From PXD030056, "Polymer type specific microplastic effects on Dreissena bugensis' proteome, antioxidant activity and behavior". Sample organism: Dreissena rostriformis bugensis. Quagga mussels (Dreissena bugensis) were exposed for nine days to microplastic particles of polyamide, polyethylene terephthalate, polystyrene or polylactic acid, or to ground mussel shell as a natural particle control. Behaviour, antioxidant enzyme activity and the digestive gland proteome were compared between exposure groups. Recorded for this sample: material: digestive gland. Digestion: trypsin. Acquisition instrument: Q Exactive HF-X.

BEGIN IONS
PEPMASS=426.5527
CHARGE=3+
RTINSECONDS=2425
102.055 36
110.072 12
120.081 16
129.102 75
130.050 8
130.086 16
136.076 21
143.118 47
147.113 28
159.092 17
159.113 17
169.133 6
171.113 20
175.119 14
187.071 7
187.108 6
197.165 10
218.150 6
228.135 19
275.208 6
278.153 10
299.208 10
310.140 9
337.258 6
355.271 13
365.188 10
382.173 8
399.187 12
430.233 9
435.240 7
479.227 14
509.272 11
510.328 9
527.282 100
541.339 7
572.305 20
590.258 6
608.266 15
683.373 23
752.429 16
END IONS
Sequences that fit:
1. KLLEGEENSMK	99%
Molecular formula: C53H92N14O20S
Calculated mass: 1276.6333 Da
Intensity explained: 34%
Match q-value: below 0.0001
Neutral mass: 1276.636 Da
Stretches of unproven order: K1-L3, E4-G5
Marked peaks:
immonium E: 102.055
y1-H2O: 129.102
y1-NH3: 130.086
y1: 147.113
b3-H2O 2+: 169.133
y2: 278.153
b3-H2O: 337.258
b3: 355.271
y3: 365.188
y4: 479.227
b5: 541.339
y5-H2O: 590.258
y5: 608.266